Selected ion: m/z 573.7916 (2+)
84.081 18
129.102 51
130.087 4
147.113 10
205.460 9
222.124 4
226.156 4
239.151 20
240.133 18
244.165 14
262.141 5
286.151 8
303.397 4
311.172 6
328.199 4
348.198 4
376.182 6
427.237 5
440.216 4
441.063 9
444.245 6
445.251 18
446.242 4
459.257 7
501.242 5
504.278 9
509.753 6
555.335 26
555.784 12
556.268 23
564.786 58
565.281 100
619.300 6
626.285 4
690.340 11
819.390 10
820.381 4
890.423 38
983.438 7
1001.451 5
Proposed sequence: QKAEADKNDK
Est. probability: 0.99
Monoisotopic mass: 1145.5677 Da; Mass error: +0.9 ppm; Backbone bonds with an ion: 9 of 9; Neutral mass: 1145.569 Da; Stretches of unproven order: none
Fragment ions:
565.281 prec-NH3++
564.786 prec-H2O++
129.102 y1-H2O
890.423 y8
239.151 b2-H2O
240.133 b2-NH3
84.081 imm(K-NH3)
690.340 y6
147.113 y1
819.390 y7
504.278 y4
983.438 b9-NH3
509.753 y9++
311.172 b3-NH3
376.182 y3
619.300 y5
501.242 y9-NH3++
262.141 y2
328.199 b3
130.087 y1-NH3
440.216 b4-NH3
626.285 b6-NH3

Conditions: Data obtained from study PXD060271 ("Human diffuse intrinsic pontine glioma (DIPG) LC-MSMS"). The sample was taken from Homo sapiens. Peptides were produced with trypsin as the protease. For these measurements the instrument was Q Exactive HF and fragmentation was done by HCD.